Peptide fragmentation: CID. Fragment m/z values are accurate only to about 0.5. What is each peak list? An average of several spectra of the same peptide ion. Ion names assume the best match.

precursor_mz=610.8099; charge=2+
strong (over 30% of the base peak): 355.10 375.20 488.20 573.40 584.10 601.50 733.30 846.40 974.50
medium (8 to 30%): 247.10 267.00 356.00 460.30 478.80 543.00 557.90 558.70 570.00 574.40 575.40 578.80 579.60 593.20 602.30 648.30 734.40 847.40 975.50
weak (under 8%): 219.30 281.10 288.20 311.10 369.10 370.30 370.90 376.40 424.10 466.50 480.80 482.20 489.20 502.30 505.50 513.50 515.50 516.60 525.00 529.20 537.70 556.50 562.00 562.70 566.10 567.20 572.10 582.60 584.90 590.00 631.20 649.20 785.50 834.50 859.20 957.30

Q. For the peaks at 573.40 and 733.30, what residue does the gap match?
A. They sit 159.90 apart, and that matches cysteine (C) with carbamidomethylation (residue mass 160.03).

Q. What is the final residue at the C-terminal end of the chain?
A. That is arginine (R).

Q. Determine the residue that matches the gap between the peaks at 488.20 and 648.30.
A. It works out to 160.10, which fits cysteine (C) with carbamidomethylation (residue mass 160.03).

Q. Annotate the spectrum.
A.
247.10,b2
288.20,y2
375.20,y3 or b3
460.30,a4
478.80,y8-H2O(2+)
488.20,b4
489.20,b4 iso1
573.40,y5
574.40,y5 iso1
601.50,prec-H2O(2+)
631.20,b5-NH3
648.30,b5
649.20,b5 iso1
733.30,y6
734.40,y6 iso1
846.40,y7
847.40,y7 iso1
974.50,y8
975.50,y8 iso1

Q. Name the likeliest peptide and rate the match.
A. M[Oxidation]VQIC[Carbamidomethyl]PTSLR
Probability correct: 0.99
Runners-up: none

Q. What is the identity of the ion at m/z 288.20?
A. The peak at m/z 288.20 comes from y2, that is, the last 2 residues (LR), charge 1+.

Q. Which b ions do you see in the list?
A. b2, b4 and b5.

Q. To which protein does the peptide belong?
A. Protein cft1 (cft1, O74733), residues 633 to 642.